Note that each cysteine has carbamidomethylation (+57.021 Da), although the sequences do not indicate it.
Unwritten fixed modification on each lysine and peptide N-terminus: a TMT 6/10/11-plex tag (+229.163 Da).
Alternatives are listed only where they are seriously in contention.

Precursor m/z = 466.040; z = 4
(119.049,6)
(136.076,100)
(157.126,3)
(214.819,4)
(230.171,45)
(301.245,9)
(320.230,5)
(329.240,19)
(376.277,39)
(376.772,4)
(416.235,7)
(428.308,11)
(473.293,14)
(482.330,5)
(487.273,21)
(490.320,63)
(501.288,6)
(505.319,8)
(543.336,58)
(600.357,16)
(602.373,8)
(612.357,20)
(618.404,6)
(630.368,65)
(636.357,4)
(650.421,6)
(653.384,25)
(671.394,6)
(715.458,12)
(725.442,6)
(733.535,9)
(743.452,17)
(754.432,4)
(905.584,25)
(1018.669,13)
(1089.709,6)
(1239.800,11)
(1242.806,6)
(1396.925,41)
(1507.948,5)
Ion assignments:
ion	m/z
y1 +K	376.28
y2 +K	733.54
y4 +GD	905.58
y5 +L	1018.67
y6 +A	1089.71
b2 +DA	416.24
b3 +A	487.27
b4 +L	600.36
b5 +A	671.39
b5-H2O	653.38
b6-H2O	754.43
intact tag	230.17
Best candidate: DAALATALGDKK (very strong, 99%)
Formula: C74[13C]12H148N17[15N]3O24
Calculated monoisotopic mass: 1860.1289 Da
Matched intensity: 29%
Protein match: Lamin-B1 (LMNB1, P20700)
Organism: Homo sapiens
Observed mass: 1860.131 Da

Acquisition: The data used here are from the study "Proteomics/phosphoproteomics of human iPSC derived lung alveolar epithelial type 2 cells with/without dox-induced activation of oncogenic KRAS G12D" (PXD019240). Material from Homo sapiens was analysed. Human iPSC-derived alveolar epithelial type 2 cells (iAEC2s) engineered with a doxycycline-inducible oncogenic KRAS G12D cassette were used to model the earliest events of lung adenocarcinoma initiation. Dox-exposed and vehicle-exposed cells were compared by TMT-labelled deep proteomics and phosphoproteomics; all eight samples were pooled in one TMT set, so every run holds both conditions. Experimental condition: strain: iPSC line with NKX2-1 GFP and SFTPC tdTomato reporters; material: iPSC-derived alveolar epithelial type 2 cells; genotype: doxycycline-inducible KRAS G12D in AAVS1; extract: whole proteome; tmt mix: doxycycline vs vehicle. The sample was digested using trypsin. The mass spectrometer was Q Exactive HF-X. Fragments with a clear isotope pattern were recalculated as singly charged ions.